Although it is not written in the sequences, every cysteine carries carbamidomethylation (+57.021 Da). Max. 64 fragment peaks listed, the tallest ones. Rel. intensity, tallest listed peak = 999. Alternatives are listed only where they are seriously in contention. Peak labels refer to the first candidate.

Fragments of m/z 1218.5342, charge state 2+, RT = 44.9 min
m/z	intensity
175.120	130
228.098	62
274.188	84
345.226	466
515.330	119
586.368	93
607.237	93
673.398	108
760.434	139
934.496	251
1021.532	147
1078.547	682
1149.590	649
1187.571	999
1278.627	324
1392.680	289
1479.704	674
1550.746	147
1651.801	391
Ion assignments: [(175.120, "y1 +R"), (274.188, "y2 +V"), (345.226, "y3 +A"), (515.330, "y5 +AV"), (586.368, "y6 +A"), (673.398, "y7 +S"), (760.434, "y8 +S"), (934.496, "y10 +SS"), (1021.532, "y11 +S"), (1078.547, "y12 +G"), (1149.590, "y13 +A"), (1278.627, "y14 +E"), (1392.680, "y15 +N"), (1479.704, "y16 +S"), (1550.746, "y17 +A"), (1651.801, "y18 +T"), (607.237, "b6-H2O")]
Candidates, best first: {"DSGTYTCTASNEAGSSSSSAAVAVR": "99%"}
Mods: only the fixed ones; Formula: C95H154N30O43S; Precursor error: +1.3 ppm; Intensity explained: 82%; Backbone bonds with an ion: 16 of 24; From protein: Titin (Ttn, A2ASS6); Organism: Mus musculus; Precursor neutral mass: 2435.054 Da

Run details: Material from Mus musculus was analysed. The sample: material: soleus muscle fiber sarcoplasm, laser-microdissected; extract: tryptic digest. Enzyme: trypsin. Which instrument? Q Exactive.